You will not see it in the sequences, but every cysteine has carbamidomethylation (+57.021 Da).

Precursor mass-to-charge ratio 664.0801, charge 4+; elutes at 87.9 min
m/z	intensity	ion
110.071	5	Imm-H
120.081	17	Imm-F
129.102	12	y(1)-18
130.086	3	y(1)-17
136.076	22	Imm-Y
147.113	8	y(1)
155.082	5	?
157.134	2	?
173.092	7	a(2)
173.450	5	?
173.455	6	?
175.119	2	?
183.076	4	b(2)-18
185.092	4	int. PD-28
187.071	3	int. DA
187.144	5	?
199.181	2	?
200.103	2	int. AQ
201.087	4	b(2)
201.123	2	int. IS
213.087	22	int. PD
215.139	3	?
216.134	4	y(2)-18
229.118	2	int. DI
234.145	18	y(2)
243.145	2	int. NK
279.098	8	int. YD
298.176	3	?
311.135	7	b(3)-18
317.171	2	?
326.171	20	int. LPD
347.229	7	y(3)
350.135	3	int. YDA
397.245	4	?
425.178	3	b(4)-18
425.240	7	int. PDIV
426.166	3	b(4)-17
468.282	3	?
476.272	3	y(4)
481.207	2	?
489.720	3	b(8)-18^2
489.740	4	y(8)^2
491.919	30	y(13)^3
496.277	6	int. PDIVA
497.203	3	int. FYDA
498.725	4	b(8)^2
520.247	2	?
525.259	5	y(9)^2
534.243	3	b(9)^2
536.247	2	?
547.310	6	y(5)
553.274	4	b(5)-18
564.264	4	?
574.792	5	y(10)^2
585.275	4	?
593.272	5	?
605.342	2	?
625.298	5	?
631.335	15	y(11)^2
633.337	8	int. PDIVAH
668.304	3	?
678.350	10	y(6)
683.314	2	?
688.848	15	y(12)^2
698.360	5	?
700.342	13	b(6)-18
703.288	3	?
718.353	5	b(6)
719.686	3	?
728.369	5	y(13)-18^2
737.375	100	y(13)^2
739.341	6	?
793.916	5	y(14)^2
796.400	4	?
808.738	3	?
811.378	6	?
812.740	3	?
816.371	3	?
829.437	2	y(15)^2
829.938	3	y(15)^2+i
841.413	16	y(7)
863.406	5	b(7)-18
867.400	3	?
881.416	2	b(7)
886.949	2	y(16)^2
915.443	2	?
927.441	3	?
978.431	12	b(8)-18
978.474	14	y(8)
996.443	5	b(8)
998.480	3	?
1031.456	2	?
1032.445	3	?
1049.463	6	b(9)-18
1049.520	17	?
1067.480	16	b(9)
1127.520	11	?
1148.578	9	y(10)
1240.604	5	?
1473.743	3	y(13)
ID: EAQNKFYDALPDIVAHYMAEISK
Assignment confidence: very high
PTMs: none
Calculated mass: 2652.2894 Da
Mass error: +0.7 ppm
Bonds covered: 18 of 22
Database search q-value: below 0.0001
Measured neutral mass: 2652.291 Da
Order taken from the database: E1-A2, Q3-F6

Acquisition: Species in the dataset: Sulfurospirillum multivorans and Sulfurospirillum cavolei NBRC 109482. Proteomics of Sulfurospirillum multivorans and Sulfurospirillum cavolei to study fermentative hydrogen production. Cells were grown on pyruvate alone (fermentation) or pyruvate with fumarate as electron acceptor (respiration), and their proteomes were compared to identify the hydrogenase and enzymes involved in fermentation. Sample details: material: cells; extract: crude extract, short SDS gel cleanup. Proteins were proteolysed with trypsin. Fragmentation: HCD; instrument: Orbitrap Fusion.